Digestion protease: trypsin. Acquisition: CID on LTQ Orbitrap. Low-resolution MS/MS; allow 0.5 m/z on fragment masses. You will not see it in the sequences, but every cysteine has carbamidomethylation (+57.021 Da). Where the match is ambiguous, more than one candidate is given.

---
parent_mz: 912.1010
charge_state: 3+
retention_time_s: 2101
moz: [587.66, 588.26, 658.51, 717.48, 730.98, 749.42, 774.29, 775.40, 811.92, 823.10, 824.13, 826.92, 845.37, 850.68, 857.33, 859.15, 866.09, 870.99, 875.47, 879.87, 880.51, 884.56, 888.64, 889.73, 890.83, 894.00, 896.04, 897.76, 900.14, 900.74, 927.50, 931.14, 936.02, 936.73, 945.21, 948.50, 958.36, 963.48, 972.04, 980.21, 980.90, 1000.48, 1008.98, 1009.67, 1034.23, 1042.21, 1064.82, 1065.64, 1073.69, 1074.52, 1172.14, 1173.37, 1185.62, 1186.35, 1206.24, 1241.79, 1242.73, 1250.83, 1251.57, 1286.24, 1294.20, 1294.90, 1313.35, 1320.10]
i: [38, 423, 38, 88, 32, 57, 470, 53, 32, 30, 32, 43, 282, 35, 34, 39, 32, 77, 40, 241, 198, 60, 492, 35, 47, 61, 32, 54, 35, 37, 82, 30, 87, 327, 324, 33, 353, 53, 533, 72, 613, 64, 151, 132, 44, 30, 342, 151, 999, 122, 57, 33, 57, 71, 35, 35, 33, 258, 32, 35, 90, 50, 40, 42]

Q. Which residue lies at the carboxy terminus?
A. K, that is, lysine.

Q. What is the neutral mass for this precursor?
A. 2733.281 Da, i.e. (m/z − 1.00728) × 3.

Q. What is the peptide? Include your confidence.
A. GVHM[Oxidation]AM[Oxidation]DFLTANTQNILAGEPQESK
Match confidence: near certain

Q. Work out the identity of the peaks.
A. 588.26 -> y5; 717.48 -> y6; 774.29 -> y7 or b7; 845.37 -> y8; 879.87 -> b16-18^2; 888.64 -> b16^2; 945.21 -> b17^2; 958.36 -> y9; 972.04 -> b18-18^2 or y18-18^2; 980.90 -> b18^2 or y18^2; 1009.67 -> b19^2; 1073.69 -> b20^2; 1185.62 -> y11; 1250.83 -> b23^2